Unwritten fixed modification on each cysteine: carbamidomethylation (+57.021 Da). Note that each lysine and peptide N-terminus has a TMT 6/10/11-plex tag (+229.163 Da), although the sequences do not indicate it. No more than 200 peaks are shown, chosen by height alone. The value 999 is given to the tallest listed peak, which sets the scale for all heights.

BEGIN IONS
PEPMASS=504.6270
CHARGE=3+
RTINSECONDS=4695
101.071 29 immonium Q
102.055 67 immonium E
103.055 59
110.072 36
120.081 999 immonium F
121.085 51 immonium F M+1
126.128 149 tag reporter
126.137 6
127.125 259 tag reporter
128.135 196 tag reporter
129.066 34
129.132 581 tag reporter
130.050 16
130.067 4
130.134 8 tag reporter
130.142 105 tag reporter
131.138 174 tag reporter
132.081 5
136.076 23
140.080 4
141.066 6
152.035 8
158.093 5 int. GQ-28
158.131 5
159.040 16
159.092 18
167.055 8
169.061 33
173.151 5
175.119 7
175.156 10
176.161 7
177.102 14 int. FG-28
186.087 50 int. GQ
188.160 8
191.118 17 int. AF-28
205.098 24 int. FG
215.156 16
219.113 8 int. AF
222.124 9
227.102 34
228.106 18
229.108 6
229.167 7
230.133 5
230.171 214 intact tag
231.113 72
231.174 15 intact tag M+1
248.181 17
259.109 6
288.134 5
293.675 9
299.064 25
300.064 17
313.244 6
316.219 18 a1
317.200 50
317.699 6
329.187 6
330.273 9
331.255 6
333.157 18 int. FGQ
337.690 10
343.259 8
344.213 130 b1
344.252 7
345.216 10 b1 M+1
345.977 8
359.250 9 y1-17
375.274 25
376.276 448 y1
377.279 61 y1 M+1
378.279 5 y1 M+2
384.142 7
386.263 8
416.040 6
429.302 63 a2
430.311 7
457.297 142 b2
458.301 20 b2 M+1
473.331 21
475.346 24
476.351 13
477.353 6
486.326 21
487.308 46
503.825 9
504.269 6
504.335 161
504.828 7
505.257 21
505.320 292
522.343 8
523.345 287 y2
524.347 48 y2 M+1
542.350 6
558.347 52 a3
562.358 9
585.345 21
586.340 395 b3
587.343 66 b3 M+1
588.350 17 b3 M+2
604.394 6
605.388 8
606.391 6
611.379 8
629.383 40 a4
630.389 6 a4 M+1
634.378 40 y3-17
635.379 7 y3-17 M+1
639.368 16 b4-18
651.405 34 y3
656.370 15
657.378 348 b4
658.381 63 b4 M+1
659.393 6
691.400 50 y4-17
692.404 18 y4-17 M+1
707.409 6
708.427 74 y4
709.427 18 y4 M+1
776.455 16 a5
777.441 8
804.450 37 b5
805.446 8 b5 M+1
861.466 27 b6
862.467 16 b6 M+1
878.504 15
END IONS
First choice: NIEAFGQFK
Confidence: 0.99
Mods: only the fixed ones
Chemical formula: C65[13C]8H112N14[15N]2O18
Theoretical neutral mass: 1510.8550 Da
Precursor mass error: +2.8 ppm
Share of listed intensity explained: 79%
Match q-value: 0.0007
Taxon: Felis catus
Residues whose order the peaks leave open: none

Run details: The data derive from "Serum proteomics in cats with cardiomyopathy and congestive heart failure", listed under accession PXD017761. Taxon: Felis catus. Proteins were subjected to digestion with trypsin. Spectra from Q Exactive.